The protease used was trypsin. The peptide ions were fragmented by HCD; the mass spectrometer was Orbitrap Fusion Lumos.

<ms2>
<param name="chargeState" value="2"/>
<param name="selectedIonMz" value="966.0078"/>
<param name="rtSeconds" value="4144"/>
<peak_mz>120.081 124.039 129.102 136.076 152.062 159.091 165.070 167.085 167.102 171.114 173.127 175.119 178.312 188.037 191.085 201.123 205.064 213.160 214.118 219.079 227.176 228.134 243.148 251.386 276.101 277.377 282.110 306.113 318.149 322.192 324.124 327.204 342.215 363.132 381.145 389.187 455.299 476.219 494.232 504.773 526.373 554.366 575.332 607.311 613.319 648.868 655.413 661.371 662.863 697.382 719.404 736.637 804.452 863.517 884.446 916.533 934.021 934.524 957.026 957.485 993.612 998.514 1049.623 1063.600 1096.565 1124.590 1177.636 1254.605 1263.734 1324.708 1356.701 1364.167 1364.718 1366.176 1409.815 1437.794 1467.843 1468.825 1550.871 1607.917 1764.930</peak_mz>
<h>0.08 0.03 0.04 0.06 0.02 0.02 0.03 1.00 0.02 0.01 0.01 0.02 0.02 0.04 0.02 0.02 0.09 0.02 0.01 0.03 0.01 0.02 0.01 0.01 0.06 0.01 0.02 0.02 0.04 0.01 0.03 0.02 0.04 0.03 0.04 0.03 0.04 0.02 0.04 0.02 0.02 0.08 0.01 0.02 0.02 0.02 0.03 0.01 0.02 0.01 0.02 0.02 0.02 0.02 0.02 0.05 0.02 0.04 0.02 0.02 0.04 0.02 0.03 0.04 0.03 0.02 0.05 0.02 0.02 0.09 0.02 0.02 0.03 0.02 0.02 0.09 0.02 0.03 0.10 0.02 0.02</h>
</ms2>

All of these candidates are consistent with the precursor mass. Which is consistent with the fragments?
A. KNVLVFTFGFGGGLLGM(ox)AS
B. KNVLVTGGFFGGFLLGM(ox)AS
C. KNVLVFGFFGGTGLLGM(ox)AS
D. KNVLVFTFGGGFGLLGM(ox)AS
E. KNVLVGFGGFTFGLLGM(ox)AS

Option B, KNVLVTGGFFGGFLLGM(ox)AS.

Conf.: 99%
Explained peaks: {"324.124": "y3", "381.145": "y4", "494.232": "y5", "607.311": "y6", "243.148": "b2", "342.215": "b3", "455.299": "b4", "554.366": "b5", "655.413": "b6", "916.533": "b9", "1063.600": "b10", "1177.636": "b12", "1324.708": "b13", "662.863": "b13^2", "1437.794": "b14", "719.404": "b14^2", "1550.871": "b15", "1607.917": "b16", "804.452": "b16^2", "306.113": "y3-H2O", "363.132": "y4-H2O", "476.219": "y5-H2O", "526.373": "a5", "957.485": "precursor-NH3^2", "276.101": "int. GM(ox)A", "318.149": "int. LGM(ox)", "327.204": "int. NVL", "389.187": "int. LGM(ox)A", "120.081": "imm F"}